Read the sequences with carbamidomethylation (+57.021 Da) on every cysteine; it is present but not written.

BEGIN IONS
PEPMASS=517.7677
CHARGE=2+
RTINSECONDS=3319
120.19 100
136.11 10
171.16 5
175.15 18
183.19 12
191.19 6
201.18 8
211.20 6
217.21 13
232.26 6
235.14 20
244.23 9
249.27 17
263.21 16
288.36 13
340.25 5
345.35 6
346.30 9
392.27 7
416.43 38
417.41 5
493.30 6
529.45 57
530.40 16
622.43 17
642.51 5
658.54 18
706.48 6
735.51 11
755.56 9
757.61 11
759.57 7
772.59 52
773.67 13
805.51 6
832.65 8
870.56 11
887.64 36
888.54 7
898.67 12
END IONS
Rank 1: FDNELQLR (confidence 0.99)
Modified residues: none; Chemical formula: C45H71N13O15; Calculated monoisotopic mass: 1033.5193 Da; Matched intensity: 52%; Bond coverage: 7 of 7; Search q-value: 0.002; Source protein: Endonuclease MutS2 (mutS2, Q9RSZ3); Neutral mass: 1033.521 Da; Residues whose order the peaks leave open: none
Annotation:
175.15 → y1+
288.36 → y2+
416.43 → y3+
529.45 → y4+
658.54 → y5+
772.59 → y6+
887.64 → y7+
263.21 → b2+
755.56 → y6-NH3+
870.56 → y7-NH3+
235.14 → a2+
417.41 → y3+ isotope
530.40 → y4+ isotope
773.67 → y6+ isotope
888.54 → y7+ isotope

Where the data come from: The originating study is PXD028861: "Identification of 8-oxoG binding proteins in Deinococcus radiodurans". The sample originates from Deinococcus radiodurans R1 = ATCC 13939 = DSM 20539. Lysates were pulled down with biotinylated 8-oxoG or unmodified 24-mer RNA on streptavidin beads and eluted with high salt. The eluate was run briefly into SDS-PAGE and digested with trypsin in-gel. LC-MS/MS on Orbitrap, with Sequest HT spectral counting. The sample: strain: R1 (ATCC 13939); material: whole-cell lysate; genotype: wild type; treatment: 8-oxoG-modified RNA bait; medium: TGY; time: harvested at OD600 0.8; extract: RNA affinity pull-down eluate. Proteins were digested with trypsin. Fragmentation = HCD. Fragments were measured at unit resolution, so match them within 0.5 m/z.